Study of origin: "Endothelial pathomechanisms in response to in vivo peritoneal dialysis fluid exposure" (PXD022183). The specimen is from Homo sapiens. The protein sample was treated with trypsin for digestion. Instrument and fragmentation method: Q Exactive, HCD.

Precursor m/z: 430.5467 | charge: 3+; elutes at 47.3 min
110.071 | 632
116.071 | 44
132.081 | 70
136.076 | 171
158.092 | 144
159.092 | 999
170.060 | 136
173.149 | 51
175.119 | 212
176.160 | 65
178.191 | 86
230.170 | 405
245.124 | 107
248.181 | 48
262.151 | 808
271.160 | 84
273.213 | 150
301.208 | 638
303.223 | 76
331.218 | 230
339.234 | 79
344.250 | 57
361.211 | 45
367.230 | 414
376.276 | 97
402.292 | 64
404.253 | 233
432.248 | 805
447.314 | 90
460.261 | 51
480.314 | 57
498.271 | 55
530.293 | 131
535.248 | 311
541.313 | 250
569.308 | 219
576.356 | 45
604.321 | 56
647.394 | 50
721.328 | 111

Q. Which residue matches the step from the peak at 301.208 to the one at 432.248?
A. The distance between the peaks is 131.040, which fits the residue mass of methionine (M), 131.040.

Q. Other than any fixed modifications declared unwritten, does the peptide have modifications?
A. Yes, a TMT 6/10/11-plex tag on the N-terminus.

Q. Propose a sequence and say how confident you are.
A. [TMT6plex]-AMHWGTDSR [near certain]

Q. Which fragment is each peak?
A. 159.09 (imm W); 262.15 (y2); 432.25 (b2); 301.21 (b1); 110.07 (imm H); 230.17 (cleaved tag); 535.25 (y5); 541.31 (a3); 404.25 (a2); 569.31 (b3); 175.12 (y1); 273.21 (a1); 158.09 (y1-NH3); 721.33 (y6); 245.12 (y2-NH3)

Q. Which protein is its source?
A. Guanine nucleotide-binding protein G(I)/G(S)/G(T) subunit beta-2 (GNB2, P62879), residues 60 to 68; number of other genes with the same peptide: 1.